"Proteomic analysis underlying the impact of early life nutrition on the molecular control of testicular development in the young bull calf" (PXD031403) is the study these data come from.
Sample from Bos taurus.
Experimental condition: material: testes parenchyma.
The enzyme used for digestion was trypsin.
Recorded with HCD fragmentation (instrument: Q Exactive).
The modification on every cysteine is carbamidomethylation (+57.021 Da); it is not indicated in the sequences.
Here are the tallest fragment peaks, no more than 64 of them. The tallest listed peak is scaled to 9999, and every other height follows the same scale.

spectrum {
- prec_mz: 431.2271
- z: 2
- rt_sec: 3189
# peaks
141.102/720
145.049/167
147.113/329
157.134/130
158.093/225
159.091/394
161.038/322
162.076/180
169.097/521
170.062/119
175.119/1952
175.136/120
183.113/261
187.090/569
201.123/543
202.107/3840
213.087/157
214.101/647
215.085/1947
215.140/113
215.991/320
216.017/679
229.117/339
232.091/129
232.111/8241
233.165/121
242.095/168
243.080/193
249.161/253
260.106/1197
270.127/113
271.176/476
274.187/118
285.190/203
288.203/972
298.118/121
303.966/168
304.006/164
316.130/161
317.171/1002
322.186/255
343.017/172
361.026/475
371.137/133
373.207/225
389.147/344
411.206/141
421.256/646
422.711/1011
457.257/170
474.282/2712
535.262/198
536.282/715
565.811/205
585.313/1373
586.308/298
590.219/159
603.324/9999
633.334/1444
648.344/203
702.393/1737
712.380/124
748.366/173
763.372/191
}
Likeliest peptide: IDPDVFR
Match confidence: 0.99
Lower-ranked matches: none in contention
Mods: none
Molecular formula: C39H60N10O12
Theoretical neutral mass: 860.4392 Da
Precursor error: +0.5 ppm
Observed mass: 860.440 Da
Order not fixed by the main ion series: none
Fragment matches:
175.119: y1
322.186: y2
421.256: y3
536.282: y4
633.334: y5
317.171: y5++
748.366: y6
229.117: b2
158.093: y1-NH3
201.123: a2
422.711: precursor-NH3++